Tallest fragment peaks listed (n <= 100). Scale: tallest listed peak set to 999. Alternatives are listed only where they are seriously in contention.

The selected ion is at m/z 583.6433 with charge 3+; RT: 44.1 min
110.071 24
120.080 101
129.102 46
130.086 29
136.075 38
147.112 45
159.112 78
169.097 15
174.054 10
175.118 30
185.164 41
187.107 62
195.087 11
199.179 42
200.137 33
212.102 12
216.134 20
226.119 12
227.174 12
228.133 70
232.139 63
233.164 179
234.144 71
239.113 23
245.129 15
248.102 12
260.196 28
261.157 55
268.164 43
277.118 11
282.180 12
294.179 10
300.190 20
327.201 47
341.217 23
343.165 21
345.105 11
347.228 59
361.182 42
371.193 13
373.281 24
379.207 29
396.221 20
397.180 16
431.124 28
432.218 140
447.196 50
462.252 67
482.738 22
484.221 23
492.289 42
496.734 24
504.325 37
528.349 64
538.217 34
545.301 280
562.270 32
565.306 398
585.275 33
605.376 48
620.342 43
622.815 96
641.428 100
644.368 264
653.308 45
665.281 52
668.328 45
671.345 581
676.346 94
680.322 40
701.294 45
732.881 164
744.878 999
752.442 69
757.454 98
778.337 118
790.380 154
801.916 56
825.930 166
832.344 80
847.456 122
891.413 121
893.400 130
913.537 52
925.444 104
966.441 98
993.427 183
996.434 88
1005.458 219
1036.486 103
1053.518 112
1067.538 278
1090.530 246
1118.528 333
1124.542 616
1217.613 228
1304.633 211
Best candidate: FIFPDGHGVIVLAEGR + a sodium ion in place of a proton (+21.982 Da) (site open) 0.90
From protein: Adenosylhomocysteinase (PPAR00522_LOCUS1099, A0A7S0UR49)
Fragment assignments: 110.071 [immonium H], 120.080 [immonium F], 175.118 [y1], 232.139 [y2], 233.164 [a2], 261.157 [b2], 361.182 [y3], 371.193 [int. LAEG], 432.218 [y4], 447.196 [b8++], 496.734 [b9++], 545.301 [y5], 622.815 [y12++], 644.368 [y6], 671.345 [y13++], 744.878 [y14++], 757.454 [y7], 913.537 [y9]

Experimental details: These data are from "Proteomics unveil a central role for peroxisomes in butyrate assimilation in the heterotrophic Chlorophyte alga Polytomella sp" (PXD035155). Species of origin: Polytomella sp. SAG 198.80. Protease used: trypsin. The data come from Q Exactive HF.